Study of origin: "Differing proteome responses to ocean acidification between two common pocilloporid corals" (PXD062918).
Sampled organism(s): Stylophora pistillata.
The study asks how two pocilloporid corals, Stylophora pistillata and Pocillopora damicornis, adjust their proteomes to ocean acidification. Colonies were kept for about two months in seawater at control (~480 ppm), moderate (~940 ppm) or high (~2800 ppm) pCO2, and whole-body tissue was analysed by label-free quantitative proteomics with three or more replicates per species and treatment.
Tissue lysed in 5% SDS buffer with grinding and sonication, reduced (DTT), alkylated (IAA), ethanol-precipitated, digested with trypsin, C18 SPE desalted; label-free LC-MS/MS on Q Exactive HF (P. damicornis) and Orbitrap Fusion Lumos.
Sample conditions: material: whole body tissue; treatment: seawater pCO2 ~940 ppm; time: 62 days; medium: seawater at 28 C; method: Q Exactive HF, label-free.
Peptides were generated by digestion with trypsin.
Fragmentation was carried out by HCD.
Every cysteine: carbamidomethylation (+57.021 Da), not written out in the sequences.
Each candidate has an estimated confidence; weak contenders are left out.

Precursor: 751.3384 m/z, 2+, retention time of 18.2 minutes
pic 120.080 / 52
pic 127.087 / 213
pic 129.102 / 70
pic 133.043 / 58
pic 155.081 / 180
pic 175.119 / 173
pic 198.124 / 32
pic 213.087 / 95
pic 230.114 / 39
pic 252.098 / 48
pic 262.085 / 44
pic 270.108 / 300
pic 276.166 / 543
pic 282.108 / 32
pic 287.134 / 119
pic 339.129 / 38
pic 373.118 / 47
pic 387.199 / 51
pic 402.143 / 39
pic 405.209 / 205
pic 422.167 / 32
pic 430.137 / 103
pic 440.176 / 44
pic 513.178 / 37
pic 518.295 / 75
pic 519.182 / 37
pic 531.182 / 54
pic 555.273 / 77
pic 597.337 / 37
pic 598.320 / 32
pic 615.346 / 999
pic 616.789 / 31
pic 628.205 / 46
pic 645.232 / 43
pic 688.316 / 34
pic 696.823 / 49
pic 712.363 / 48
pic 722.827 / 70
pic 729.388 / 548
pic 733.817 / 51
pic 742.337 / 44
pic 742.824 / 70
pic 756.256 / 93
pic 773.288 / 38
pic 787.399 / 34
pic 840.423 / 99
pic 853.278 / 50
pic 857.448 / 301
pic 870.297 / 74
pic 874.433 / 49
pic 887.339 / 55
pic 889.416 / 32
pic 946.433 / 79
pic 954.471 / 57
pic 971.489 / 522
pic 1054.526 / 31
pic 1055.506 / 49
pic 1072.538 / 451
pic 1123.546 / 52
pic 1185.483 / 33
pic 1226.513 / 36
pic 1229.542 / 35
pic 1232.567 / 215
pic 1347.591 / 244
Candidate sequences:
1. GPDCTNQNPLETR	99%
Modified residues: only the fixed ones | Formula: C59H96N20O24S | Error: -0.3 ppm | Matched intensity: 85% | Bonds covered: 12 of 12 | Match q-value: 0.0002 | Organism: Stylophora pistillata | Measured neutral mass: 1500.662 Da
Labelled peaks: 127.087 = a2; 133.043 = immonium C(cam); 155.081 = b2; 175.119 = y1; 213.087 = internal PD; 252.098 = b3-H2O; 262.085 = internal CT; 270.108 = b3; 276.166 = y2; 373.118 = internal PDC; 387.199 = y3-H2O; 402.143 = a4; 405.209 = y3; 430.137 = b4; 513.178 = b5-H2O; 518.295 = y4; 531.182 = b5; 597.337 = y5-H2O; 598.320 = y5-NH3; 615.346 = y5; 616.789 = y10++; 628.205 = b6-NH3; 645.232 = b6; 712.363 = y6-NH3; 722.827 = y12++; 729.388 = y6; 742.337 = parent-H2O++; 742.824 = parent-NH3++; 756.256 = b7-NH3; 773.288 = b7; 840.423 = y7-NH3; 857.448 = y7; 870.297 = b8-NH3; 954.471 = y8-NH3; 971.489 = y8; 1054.526 = y9-H2O; 1055.506 = y9-NH3; 1072.538 = y9; 1226.513 = b11; 1232.567 = y10; 1347.591 = y11